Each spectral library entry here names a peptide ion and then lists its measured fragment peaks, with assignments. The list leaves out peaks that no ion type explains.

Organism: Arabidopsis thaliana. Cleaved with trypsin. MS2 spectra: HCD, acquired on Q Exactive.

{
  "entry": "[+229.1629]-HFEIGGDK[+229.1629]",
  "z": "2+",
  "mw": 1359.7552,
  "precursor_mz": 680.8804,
  "ions": [[110.071,9,"H immonium"],[230.169,100,"cleaved tag"],[339.235,12,"a1"],[367.228,51,"b1"],[376.275,36,"y1"],[514.299,11,"b2"],[605.348,19,"y4"],[643.336,16,"b3"],[718.426,10,"y5"],[756.416,5,"b4"],[847.464,6,"y6"],[994.540,8,"y7"]]
}
P(correct): 0.99

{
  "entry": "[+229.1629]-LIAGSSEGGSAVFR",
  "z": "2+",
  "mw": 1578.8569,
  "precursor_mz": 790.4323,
  "ions": [[120.080,10,"F immonium"],[175.118,40,"y1"],[230.169,100,"cleaved tag"],[315.257,26,"a1"],[343.252,47,"b1"],[456.336,18,"b2"],[527.377,7,"b3"],[584.392,6,"b4"],[671.430,7,"b5"],[693.367,11,"y7"],[1124.539,6,"y12"]]
}
P(correct): 0.99

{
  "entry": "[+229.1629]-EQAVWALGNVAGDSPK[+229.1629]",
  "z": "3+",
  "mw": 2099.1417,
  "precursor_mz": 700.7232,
  "ions": [[159.094,43,"W immonium"],[172.074,7,"GN internal"],[185.131,8,"AL internal"],[230.173,43,"cleaved tag"],[271.144,7,"GNV internal"],[285.160,10,"LGN internal"],[376.281,44,"y1"],[473.335,56,"y2"],[487.281,10,"b2"],[558.317,34,"b3"],[560.369,47,"y3"],[629.393,9,"a4"],[657.386,100,"b4"],[675.395,8,"y4"],[732.420,35,"y5"],[785.446,17,"y6-18"],[803.458,41,"y6"],[815.463,7,"a5"],[843.468,43,"b5"],[914.507,63,"b6"],[1027.589,10,"b7"],[1084.616,8,"b8"],[1198.668,9,"b9"]]
}
P(correct): 0.90